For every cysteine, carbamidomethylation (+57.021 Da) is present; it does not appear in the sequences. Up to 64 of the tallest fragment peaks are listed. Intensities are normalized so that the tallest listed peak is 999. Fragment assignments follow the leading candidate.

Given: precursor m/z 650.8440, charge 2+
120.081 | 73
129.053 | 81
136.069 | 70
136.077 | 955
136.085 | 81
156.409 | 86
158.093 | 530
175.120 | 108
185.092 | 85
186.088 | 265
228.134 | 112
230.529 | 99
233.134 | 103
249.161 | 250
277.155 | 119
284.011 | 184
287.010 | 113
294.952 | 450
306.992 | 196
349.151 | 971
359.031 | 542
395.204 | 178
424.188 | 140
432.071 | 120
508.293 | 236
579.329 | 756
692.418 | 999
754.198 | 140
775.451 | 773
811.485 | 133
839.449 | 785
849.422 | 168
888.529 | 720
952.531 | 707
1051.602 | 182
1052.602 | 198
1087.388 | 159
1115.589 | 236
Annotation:
136.077	imm Y
158.093	a2
175.120	y1
186.088	b2
249.161	internal YI-28
277.155	internal YI
349.151	b3
395.204	y3
508.293	y4
579.329	y5
692.418	y6
775.451	y7-64
839.449	y7
888.529	y8-64
952.531	y8
1051.602	y9-64
1052.602	y9-64 iso1
1115.589	y9
Sequence: NAYIM[+15.9949]IAIYGR (near certain, 99%)
Modifications: oxidation on M5 | Molecular formula: C59H93N15O16S | Precursor error: +6.8 ppm | Matched intensity: 74% | Bonds covered: 8 of 10 | Source protein: Choline transporter-like protein 5 (SLC44A5, Q8NCS7) | Protein's organism: Homo sapiens | Measured neutral mass: 1299.673 Da | Residues whose order the peaks leave open: N1-A2, Y9-G10

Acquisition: Sampled organism(s): Homo sapiens. Enzyme: trypsin. How were the ions fragmented? By HCD.